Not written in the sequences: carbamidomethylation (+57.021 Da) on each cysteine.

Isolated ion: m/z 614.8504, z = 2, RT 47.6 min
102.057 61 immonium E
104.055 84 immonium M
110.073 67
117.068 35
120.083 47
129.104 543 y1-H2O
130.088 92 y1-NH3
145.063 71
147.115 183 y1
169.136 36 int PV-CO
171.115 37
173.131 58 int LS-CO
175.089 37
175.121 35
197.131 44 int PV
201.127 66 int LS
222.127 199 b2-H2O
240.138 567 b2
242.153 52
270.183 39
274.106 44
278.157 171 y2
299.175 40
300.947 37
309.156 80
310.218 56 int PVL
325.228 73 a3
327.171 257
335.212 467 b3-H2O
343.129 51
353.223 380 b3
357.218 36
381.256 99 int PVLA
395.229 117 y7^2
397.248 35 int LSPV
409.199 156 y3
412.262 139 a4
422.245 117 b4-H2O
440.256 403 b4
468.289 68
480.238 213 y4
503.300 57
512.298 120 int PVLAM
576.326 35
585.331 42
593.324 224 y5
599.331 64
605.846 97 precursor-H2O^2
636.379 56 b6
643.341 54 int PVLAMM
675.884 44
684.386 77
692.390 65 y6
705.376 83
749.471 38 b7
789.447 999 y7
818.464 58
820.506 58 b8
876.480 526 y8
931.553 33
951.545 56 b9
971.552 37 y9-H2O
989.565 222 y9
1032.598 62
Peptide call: [Glu->pyro-Glu]-EKLSPVLAMMK [likely, 75%]
Neutral mass: 1227.686 Da

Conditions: Experimental condition: material: bacterial cells; medium: meat simulation medium; time: exponential growth phase. Enzymatic digestion was performed using trypsin. MS2 spectra: HCD, acquired on Q Exactive HF-X.